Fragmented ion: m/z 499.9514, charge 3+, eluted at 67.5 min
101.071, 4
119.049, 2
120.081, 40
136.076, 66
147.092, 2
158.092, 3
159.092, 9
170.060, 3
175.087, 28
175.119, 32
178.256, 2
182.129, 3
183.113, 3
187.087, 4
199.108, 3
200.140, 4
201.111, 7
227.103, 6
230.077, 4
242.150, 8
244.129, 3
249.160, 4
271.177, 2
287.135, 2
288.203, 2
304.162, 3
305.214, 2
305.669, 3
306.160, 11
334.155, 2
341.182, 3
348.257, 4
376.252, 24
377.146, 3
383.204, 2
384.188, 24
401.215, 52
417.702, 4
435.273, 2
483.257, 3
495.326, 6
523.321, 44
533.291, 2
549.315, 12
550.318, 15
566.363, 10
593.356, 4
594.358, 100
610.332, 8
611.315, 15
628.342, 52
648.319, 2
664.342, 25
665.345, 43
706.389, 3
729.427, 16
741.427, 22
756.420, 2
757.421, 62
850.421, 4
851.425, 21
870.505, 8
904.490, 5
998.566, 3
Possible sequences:
  (tmtpro)-AFAYLQVPER 99%
Mods: a TMTpro tag on the N-terminus | Chemical formula: C64[13C]7H109N15[15N]2O18 | Calculated monoisotopic mass: 1496.8312 Da | Error: +0.8 ppm | Intensity explained: 74% | Protein match: Basement membrane-specific heparan sulfate proteoglycan core protein (Hspg2, Q05793) | Organism: Mus musculus | Measured neutral mass: 1496.832 Da | Stretches of unproven order: none
Marked peaks:
175.119: y1
304.162: y2
401.215: y3
201.111: y3++
628.342: y5
741.427: y6
904.490: y7
376.252: b1
523.321: b2
594.358: b3
757.421: b4
870.505: b5
998.566: b6
158.092: y1-NH3
287.135: y2-NH3
383.204: y3-H2O
384.188: y3-NH3
483.257: y4-NH3
610.332: y5-H2O
611.315: y5-NH3
305.669: y5-H2O++
306.160: y5-NH3++
348.257: a1
495.326: a2
566.363: a3
729.427: a4
199.108: int PE-CO
227.103: int PE
242.150: int LQ
101.071: imm. Q
120.081: imm. F
136.076: imm. Y
305.214: tag ion

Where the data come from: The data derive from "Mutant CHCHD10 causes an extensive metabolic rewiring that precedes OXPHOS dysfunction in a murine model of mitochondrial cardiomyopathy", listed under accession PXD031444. The sample was prepared from Mus musculus. Sample details: material: heart. Protease: trypsin. Note that the data were acquired on Orbitrap Fusion Lumos with HCD fragmentation.